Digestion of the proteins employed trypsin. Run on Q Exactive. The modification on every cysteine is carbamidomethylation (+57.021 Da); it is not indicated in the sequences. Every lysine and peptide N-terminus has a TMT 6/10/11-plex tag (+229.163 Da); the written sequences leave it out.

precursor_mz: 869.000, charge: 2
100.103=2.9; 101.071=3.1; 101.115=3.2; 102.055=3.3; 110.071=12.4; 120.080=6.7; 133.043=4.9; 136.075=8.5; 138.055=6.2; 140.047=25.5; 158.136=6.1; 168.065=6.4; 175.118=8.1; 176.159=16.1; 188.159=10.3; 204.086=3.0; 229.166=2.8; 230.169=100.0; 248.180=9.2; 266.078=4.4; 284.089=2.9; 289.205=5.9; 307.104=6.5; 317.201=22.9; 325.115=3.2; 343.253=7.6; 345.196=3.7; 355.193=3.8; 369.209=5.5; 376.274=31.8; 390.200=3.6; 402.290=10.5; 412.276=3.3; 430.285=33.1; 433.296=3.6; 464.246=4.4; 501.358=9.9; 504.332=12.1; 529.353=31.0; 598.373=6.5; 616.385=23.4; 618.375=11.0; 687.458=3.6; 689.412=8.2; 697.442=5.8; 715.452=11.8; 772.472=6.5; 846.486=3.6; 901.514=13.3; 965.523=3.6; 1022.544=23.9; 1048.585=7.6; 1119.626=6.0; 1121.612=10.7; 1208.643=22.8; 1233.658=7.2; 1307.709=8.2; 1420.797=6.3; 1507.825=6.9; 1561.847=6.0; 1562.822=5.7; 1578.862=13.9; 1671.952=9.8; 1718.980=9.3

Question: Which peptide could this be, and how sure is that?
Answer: SLVSVGEFANQK
Certainty: 0.99
Other contenders: n/a

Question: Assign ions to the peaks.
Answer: 101.071 immonium Q | 102.055 immonium E | 120.080 immonium F | 230.169 cleaved tag | 289.205 a1 | 317.201 b1 | 376.274 y1 | 402.290 a2 | 412.276 b2-H2O | 430.285 b2 | 501.358 a3 | 504.332 y2 | 529.353 b3 | 598.373 b4-H2O | 616.385 b4 | 618.375 y3 | 687.458 a5 | 689.412 y4 | 697.442 b5-H2O | 715.452 b5 | 772.472 b6 | 901.514 b7 | 965.523 y6 | 1022.544 y7 | 1048.585 b8 | 1119.626 b9 | 1121.612 y8 | 1208.643 y9 | 1233.658 b10 | 1307.709 y10 | 1420.797 y11

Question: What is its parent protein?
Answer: E3 ubiquitin-protein ligase (NEMVEDRAFT_v1g191358, A7SML1), residues 1090 to 1101.

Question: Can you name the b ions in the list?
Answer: b1, b2, b3, b4, b5, b6, b7, b8, b9 and b10.